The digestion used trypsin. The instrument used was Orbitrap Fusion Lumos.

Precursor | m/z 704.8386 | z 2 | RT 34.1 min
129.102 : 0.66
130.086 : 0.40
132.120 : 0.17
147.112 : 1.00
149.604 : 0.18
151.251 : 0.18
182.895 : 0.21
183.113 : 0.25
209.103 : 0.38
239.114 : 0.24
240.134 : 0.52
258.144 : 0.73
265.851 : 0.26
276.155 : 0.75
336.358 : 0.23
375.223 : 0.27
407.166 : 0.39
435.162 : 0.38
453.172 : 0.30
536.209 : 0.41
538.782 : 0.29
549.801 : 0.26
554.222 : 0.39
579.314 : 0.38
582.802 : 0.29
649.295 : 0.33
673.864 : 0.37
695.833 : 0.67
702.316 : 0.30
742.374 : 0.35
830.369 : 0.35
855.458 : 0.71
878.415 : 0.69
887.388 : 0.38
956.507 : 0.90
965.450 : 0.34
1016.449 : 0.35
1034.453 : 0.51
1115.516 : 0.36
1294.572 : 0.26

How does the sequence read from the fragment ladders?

Precursor m/z 704.8386 at 2+ works out to 1407.663 Da neutral mass.

y ladder from the C-terminus, baseline water + proton = 19.018:
y1 147.112: +128.094 = K
y2 276.155: +129.043 = E
y3 375.223: +99.068 = V
y5 579.314: +204.091 = a gap that fits F + G (order open)
y6 742.374: +163.060 = Y
y7 855.458: +113.084 = L/I
y8 956.507: +101.049 = T
The last y ion falls 452.16 short of MH+, which corresponds to an unresolved gap

The b series is read from the N-terminus and starts from a proton (1.007):
b 453.172: +452.165 = an unresolved gap
b 554.222: +101.050 = T
b 830.369: +276.147 = a gap that fits L/I + Y (order open)
b 887.388: +57.019 = G
b 1034.453: +147.065 = F
How far from the last b ion to MH+ minus water? 356.21 = an unresolved gap

The steps fix (452.165 Da)TLYGFVEK, where a mass stands for residues that they leave open. L = Leu or Ile.

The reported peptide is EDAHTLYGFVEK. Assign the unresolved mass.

- EDAH: calculated 452.166, observed 452.165
Its calculated mass is 1407.667 Da, and the precursor gives 1407.663.

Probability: 0.99
Identified fragments: y1-H2O at 129.102; y1-NH3 at 130.086; y1 at 147.112; int AH at 209.103; int HT at 239.114; y2-H2O at 258.144; y2 at 276.155; y3 at 375.223; b4-H2O at 435.162; b4 at 453.172; b5-H2O at 536.209; b5 at 554.222; y5 at 579.314; y10 2+ at 582.802; b6-H2O at 649.295; precursor-H2O 2+ at 695.833; y6 at 742.374; b7 at 830.369; y7 at 855.458; b8 at 887.388; y8 at 956.507; b9-H2O at 1016.449; b9 at 1034.453; b10-H2O at 1115.516